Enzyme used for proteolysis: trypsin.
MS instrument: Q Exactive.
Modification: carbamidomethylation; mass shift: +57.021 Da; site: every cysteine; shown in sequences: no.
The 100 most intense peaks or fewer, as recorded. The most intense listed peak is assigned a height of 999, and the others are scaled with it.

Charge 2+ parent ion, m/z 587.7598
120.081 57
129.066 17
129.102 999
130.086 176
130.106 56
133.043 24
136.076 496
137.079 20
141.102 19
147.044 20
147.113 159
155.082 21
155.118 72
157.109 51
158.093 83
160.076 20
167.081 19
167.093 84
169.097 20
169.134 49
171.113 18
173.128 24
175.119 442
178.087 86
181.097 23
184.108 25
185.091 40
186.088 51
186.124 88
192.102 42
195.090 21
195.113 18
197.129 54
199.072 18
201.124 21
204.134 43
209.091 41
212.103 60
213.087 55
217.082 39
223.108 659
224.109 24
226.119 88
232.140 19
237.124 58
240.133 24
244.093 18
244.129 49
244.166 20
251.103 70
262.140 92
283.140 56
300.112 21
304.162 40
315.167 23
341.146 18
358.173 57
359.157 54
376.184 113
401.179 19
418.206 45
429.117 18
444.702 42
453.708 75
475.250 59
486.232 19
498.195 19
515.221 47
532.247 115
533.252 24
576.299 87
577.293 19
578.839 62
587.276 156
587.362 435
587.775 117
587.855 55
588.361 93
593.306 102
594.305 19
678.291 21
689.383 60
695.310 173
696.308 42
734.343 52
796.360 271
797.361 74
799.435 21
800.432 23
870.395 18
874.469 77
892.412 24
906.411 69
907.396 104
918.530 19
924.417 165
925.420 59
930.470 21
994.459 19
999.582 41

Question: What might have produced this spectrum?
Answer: SYQTYNNER - 99%

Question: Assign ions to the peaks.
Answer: 223.108 a(2)+, 136.076 imm(Y), 175.119 y(1)+, 796.360 y(6)+, 695.310 y(5)+, 924.417 y(7)+, 532.247 y(4)+, 907.396 y(7)-NH3+, 158.093 y(1)-NH3+, 453.708 y(7)-H2O++, 797.361 y(6)+ iso1, 251.103 b(2)+, 906.411 y(7)-H2O+, 925.420 y(7)+ iso1, 157.109 y(1)-H2O+, 515.221 y(4)-NH3+, 418.206 y(3)+, 696.308 y(5)+ iso1, 304.162 y(2)+, 224.109 a(2)+ iso1, 533.252 y(4)+ iso1, 678.291 y(5)-NH3+, 137.079 imm(Y) iso1, 401.179 y(3)-NH3+, 244.093 internal NE

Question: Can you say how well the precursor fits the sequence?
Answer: Theoretical m/z = 587.7598, thus error = 0.0 ppm.

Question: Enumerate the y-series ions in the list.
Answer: y1, y2, y3, y4, y5, y6 and y7.

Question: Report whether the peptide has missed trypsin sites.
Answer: Zero missed sites.